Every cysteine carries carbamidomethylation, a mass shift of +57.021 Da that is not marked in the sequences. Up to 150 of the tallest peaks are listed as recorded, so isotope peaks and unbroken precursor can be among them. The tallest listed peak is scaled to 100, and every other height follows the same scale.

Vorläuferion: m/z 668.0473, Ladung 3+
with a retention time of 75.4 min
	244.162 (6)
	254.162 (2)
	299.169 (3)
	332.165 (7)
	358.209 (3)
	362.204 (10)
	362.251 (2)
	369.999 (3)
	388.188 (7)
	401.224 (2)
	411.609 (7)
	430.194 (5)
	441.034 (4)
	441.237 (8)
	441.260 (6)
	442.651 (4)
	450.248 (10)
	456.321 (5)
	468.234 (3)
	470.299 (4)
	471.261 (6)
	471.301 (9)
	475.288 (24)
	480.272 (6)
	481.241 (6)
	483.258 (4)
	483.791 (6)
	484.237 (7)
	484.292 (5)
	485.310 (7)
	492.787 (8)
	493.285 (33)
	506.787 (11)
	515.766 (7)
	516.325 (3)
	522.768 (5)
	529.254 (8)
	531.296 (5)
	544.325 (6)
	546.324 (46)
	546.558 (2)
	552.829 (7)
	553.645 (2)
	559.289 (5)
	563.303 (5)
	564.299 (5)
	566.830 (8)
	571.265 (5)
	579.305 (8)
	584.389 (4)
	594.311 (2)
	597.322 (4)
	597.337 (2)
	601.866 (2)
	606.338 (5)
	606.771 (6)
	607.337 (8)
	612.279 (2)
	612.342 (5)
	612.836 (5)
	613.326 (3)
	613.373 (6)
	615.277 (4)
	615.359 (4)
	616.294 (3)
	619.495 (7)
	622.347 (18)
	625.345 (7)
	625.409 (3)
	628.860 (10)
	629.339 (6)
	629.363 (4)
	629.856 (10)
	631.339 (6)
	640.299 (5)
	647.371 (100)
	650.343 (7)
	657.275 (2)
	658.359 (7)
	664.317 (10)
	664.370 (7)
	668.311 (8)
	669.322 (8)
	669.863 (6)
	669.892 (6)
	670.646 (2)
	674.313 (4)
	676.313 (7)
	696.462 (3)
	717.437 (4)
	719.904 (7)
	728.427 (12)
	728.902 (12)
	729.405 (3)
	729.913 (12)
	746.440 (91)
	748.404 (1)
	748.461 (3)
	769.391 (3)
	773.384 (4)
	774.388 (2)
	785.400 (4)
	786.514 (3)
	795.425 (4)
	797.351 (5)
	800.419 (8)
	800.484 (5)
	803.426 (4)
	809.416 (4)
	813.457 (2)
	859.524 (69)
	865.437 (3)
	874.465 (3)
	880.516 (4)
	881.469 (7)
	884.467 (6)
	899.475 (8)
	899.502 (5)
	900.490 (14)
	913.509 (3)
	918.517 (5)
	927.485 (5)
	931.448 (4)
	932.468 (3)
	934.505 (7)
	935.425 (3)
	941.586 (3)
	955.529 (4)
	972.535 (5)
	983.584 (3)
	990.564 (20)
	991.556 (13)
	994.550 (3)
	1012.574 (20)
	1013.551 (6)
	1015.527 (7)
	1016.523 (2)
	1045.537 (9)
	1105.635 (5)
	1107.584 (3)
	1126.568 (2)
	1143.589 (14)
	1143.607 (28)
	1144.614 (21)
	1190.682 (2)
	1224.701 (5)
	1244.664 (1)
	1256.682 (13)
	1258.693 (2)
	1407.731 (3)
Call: IKELVDNSLMLVTALNTK, probability 90%
Modifications: none
Formula: C88H156N22O28S
Calculated mass: 2001.1180 Da
Precursor mass error: +1.0 ppm
Cleavages seen: 9 of 17
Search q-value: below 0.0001
Protein match: Fumarate hydratase class II (fumC, A0A1J7CDX7)
Protein positions: 399-416
Species: Flavobacterium johnsoniae
Observed mass: 2001.120 Da
Ion assignments: 647.371: y_6, 746.440: y_7, 859.524: y_8, 546.324: y_5, 1143.607: b_10, 475.288: y_4, 1144.614: b_10 13C, 990.564: y_9, 1012.574: b_9, 1256.682: b_11, 728.902: b_13^2, 728.427: y_7-18, 506.787: b_9^2, 362.204: y_3, 450.248: b_8^2, 899.475: b_8, 441.237: b_8-18^2, 881.469: b_8-18, 332.165: int SLM, 719.904: b_13-18^2, 669.863: b_12-17^2, 430.194: int DNSL, 563.303: b_10-18^2, 470.299: int KELV, 795.425: b_7-17, 729.405: b_13^2 13C, 299.169: int ALN, 994.550: b_9-18, 1126.568: b_10-17, 1190.682: y_11

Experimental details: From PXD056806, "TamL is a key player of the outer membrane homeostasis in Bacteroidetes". The material is from Flavobacterium johnsoniae. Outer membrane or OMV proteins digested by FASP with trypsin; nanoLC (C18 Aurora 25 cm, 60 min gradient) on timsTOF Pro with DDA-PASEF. The sample: medium: CYE medium. Proteins were digested with trypsin. Tandem mass spectra were obtained on timsTOF Pro.